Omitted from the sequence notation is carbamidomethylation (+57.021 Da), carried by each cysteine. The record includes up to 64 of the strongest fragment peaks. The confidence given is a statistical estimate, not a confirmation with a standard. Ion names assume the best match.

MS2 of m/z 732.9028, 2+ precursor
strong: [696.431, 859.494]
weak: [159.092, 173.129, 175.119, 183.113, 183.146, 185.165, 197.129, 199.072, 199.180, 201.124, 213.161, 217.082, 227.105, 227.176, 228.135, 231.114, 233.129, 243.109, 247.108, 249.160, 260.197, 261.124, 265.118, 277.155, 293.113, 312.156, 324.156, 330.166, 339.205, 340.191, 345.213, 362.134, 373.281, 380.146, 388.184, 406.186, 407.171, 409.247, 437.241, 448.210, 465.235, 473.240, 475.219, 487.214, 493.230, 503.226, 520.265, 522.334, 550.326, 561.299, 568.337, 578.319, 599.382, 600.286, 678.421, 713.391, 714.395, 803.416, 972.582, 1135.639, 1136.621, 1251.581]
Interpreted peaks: 260.20 is y2 | 373.28 is y3 | 599.38 is y5 | 696.43 is y6 | 859.49 is y7 | 972.58 is y8 | 1135.64 is y9 | 201.12 is b2 | 330.17 is b3 | 493.23 is b4 | 678.42 is y6-H2O | 183.11 is b2-H2O | 312.16 is b3-H2O | 475.22 is b4-H2O | 173.13 is a2 | 465.24 is a4 | 199.07 is SE-H2O internal | 199.18 is IL-CO internal | 217.08 is SE internal | 227.11 is PE internal | 227.18 is IL internal | 233.13 is YP-CO internal | 249.16 is YL-CO internal | 261.12 is YP internal | 265.12 is EY-CO internal | 277.16 is YL internal | 293.11 is EY internal | 324.16 is PPE internal | 362.13 is SEY-H2O internal | 380.15 is SEY internal | 437.24 is PPEI internal | 550.33 is PPEIL internal
Proposed peptide: LSEYLYPPEILK, 0.99
Mods: none
Backbone bonds with an ion: 8 of 11
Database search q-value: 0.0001
Taxon: Bombyx mori
Residues whose order the peaks leave open: L1-S2, P8-E9, L11-K12

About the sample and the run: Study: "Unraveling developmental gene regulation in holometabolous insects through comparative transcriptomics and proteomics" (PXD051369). The sample comes from Bombyx mori. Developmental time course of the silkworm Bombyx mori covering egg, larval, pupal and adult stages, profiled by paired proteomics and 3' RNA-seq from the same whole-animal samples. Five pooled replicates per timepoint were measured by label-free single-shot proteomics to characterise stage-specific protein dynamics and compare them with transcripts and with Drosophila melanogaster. Conditions of this sample: material: whole animal; time: egg, freshly laid (white); stage: egg. The protease used was trypsin. Recorded with HCD fragmentation (instrument: Orbitrap Exploris 480).